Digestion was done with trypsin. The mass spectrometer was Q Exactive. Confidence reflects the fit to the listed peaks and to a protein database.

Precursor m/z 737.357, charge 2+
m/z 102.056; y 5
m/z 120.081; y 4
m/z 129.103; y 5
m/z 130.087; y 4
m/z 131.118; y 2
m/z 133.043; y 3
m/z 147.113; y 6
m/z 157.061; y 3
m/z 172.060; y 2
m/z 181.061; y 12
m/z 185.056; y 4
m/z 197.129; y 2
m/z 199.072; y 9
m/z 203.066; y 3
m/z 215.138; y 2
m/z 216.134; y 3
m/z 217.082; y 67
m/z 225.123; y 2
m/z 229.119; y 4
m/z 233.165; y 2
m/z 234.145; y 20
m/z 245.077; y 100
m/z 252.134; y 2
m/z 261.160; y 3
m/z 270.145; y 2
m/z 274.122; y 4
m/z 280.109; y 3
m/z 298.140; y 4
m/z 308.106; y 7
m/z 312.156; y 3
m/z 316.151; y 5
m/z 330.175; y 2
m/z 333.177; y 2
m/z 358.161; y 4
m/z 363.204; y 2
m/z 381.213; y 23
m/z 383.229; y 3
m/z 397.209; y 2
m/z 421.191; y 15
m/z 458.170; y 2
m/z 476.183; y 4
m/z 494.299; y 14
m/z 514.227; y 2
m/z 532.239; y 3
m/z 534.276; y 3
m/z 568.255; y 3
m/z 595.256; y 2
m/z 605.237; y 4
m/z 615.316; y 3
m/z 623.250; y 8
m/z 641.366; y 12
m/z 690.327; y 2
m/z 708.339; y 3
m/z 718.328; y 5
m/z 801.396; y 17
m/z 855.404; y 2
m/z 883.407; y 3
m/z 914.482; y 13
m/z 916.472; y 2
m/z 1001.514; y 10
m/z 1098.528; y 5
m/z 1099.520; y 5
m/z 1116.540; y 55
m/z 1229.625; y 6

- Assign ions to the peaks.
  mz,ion
147.113,y1
234.145,y2
381.213,y3
494.299,y4
641.366,y5
801.396,y6
914.482,y7
1001.514,y8
1116.540,y9
1229.625,y10
615.316,y10++
245.077,b2
358.161,b3
129.103,y1-H2O
130.087,y1-NH3
216.134,y2-H2O
363.204,y3-H2O
1098.528,y9-H2O
1099.520,y9-NH3
217.082,a2
185.056,internal DS-H2O
203.066,internal DS
229.119,internal ID
233.165,internal FL-CO
261.160,internal FL
274.122,internal LC(+57.02)
280.109,internal C(+57.02)F-CO
298.140,internal IDS-H2O
308.106,internal C(+57.02)F
316.151,internal IDS
421.191,internal LC(+57.02)F
476.183,internal DSLC(+57.02)
534.276,internal LC(+57.02)FL
568.255,internal C(+57.02)FLF
102.056,immonium E
120.081,immonium F
133.043,immonium C(cam)

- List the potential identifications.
  DEIDSLC(+57.02)FLFSK
Reliability: 99%
Alternative assignments: none in contention

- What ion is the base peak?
  m/z: 245.077 | Ion: b2 | Description: the first 2 residues (DE), charge 1+

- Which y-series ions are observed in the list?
  y1, y2, y3, y4, y5, y6, y7, y8, y9 and y10.

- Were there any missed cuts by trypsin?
  None.

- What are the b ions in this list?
  b2 and b3.